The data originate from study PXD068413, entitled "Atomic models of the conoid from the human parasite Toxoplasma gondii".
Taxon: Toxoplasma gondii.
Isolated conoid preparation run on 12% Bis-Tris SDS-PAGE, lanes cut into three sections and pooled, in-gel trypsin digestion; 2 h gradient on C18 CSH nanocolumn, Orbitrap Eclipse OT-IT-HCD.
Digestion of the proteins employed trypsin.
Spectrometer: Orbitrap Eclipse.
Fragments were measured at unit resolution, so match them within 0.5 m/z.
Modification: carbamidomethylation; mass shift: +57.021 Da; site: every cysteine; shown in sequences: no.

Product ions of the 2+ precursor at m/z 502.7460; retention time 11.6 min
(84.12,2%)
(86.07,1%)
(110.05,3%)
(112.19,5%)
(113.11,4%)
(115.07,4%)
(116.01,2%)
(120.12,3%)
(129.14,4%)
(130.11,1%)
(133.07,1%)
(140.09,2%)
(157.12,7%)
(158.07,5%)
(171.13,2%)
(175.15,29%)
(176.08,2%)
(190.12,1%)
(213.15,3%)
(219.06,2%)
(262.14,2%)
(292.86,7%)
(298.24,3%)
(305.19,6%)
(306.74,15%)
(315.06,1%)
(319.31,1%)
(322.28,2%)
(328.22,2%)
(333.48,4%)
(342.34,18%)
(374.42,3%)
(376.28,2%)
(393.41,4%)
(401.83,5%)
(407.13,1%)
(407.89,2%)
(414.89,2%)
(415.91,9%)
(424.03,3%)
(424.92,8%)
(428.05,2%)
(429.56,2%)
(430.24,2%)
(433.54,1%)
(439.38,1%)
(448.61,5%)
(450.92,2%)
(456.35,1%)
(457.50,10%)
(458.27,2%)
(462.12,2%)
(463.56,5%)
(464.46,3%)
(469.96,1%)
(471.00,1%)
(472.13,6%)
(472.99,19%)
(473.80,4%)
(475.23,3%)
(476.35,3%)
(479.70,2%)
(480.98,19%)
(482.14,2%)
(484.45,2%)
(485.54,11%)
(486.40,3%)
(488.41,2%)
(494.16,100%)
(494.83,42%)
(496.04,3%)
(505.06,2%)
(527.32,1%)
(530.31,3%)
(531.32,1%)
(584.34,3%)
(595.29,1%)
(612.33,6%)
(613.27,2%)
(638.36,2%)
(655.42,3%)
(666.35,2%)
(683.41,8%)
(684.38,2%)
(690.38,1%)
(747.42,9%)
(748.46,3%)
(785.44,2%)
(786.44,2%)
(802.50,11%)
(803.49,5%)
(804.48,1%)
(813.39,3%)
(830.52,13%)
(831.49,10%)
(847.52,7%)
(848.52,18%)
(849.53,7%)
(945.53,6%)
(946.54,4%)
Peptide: RTGCHAFR (secure, 99%)
Molecular formula: C41H65N17O11S
Theoretical neutral mass: 1003.4770 Da
Precursor error: +0.4 ppm
Matched intensity: 50%
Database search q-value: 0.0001
Interpreted peaks:
  494.16 parent-18^2+
  175.15 y1
  848.52 y7
  342.34 b6^2+
  306.74 b5^2+
  830.52 b7
  802.50 a7
  415.91 b7^2+ or y7-18^2+
  747.42 y6
  424.92 y7^2+
  683.41 b6
  849.53 y7 isotope
  612.33 b5
  393.41 y3
  129.14 a1
  475.23 b4
  530.31 y4
  655.42 a6
  298.24 b3-17
  748.46 y6 isotope
  813.39 b7-17
  584.34 a5
  120.12 imm F
  684.38 b6 isotope
  376.28 y3-17
  613.27 b5 isotope
  531.32 y4 isotope